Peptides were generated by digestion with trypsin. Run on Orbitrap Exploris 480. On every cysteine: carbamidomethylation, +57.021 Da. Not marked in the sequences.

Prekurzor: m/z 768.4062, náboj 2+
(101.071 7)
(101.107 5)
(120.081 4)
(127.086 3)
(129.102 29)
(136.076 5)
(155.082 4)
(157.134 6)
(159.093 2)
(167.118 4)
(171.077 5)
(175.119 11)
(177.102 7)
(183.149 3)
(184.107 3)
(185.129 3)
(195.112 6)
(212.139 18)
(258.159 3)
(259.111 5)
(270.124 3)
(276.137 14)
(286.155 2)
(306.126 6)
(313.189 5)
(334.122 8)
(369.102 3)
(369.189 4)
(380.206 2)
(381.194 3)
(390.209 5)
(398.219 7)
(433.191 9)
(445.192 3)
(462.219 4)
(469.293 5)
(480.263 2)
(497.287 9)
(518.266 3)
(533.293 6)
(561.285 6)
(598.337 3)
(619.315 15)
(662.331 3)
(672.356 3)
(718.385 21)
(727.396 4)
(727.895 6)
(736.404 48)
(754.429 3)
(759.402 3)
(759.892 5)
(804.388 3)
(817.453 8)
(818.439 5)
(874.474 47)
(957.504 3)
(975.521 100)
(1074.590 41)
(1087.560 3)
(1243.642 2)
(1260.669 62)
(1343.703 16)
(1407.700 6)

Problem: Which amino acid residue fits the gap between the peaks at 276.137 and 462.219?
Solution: The step is 186.082; tryptophan (W) has residue mass 186.079 and matches it.

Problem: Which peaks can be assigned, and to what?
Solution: imm Q (101.071) | a1 (101.107) | imm W (159.093) | y1 (175.119) | b2-CH4SO (212.139) | int. WV-CO (258.159) | b2-NH3 (259.111) | b2 (276.137) | int. WV (286.155) | int. M[Oxidation]W-CO (306.126) | int. M[Oxidation]W (334.122) | y4 (390.209) | b3-CH4SO (398.219) | int. M[Oxidation]WV (433.191) | b3-NH3 (445.192) | b3 (462.219) | b4-CH4SO (497.287) | y5 (518.266) | a4 (533.293) | b4 (561.285) | b5-CH4SO (598.337) | y6 (619.315) | b5 (662.331) | y7 (718.385) | precursor-CH4SO++ (736.404) | b7-CH4SO (754.429) | precursor-H2O++ (759.402) | precursor-NH3++ (759.892) | y8 (817.453) | y9 (874.474) | y10-H2O (957.504) | y10 (975.521) | y11 (1074.590) | y12-NH3 (1243.642) | y12 (1260.669) | y13-CH4SO (1343.703) | y13 (1407.700)

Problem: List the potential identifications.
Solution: KM[Oxidation]WVTGVVTQGASR
Conf.: almost certain, 99%

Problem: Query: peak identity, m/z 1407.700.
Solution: The ion y13 accounts for m/z 1407.700: the last 13 residues (MWVTGVVTQGASR), charge 1+.